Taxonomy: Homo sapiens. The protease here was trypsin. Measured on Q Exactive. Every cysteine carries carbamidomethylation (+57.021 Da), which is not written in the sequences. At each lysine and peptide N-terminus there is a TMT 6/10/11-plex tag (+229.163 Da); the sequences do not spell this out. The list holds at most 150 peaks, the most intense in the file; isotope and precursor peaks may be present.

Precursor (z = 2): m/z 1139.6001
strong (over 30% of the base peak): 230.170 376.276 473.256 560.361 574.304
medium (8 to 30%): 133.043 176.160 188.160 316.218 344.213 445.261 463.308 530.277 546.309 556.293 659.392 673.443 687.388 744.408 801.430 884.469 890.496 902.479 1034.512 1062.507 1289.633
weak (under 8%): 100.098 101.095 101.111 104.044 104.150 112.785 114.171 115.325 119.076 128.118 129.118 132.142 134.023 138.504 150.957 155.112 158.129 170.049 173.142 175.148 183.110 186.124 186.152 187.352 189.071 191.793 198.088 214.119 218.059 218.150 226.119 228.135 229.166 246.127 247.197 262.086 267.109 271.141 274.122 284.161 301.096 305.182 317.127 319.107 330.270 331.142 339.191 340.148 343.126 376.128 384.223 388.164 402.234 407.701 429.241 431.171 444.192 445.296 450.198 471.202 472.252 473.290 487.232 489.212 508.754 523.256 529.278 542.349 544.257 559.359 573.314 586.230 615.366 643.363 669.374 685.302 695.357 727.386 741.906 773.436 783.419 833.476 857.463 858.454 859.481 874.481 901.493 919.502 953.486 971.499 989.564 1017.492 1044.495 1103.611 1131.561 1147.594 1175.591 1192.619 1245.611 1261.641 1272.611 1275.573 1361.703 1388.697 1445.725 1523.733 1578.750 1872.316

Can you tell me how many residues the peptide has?
The peptide has 17 residues.

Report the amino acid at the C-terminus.
Lysine [K].

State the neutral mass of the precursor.
From (m/z − 1.00728) × 2 we get 2277.186 Da.

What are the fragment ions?
376.276: y1
463.308: y2
560.361: y3
673.443: y4
833.476: y5
890.496: y6
989.564: y7
1103.611: y8
344.213: b1
473.256: b2
574.304: b3
687.388: b4
744.408: b5
801.430: b6
902.479: b7
1062.507: b8
1175.591: b9
1289.633: b10
1388.697: b11
1445.725: b12
445.296: y2-H2O
542.349: y3-H2O
556.293: b3-H2O
669.374: b4-H2O
727.386: b5-NH3
783.419: b6-H2O
884.469: b7-H2O
1044.495: b8-H2O
1272.611: b10-NH3
316.218: a1
445.261: a2
546.309: a3
659.392: a4
773.436: a6
874.481: a7
1034.512: a8
1147.594: a9
1261.641: a10
186.124: NV-CO internal
214.119: NV internal
218.059: GC internal
228.135: LN internal
246.127: CL-CO internal
262.086: TC internal
271.141: NVG internal
274.122: CL internal
301.096: GTC-H2O internal
317.127: VGC internal
319.107: GTC internal
331.142: GCI internal
376.128: GGTC internal
384.223: LNVG internal
388.164: CLN internal
431.171: NVGC internal
487.232: CLNV internal
489.212: TCLN internal
133.043: imm(C(cam))
230.170: cleaved tag

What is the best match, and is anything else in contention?
NETLGGTCLNVGCIPSK
Confidence: secure, 99%

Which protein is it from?
Dihydrolipoyl dehydrogenase, mitochondrial (DLD, P09622), residues 73 to 89.

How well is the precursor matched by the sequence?
theoretical_mz=1139.6004; error=-0.3 ppm.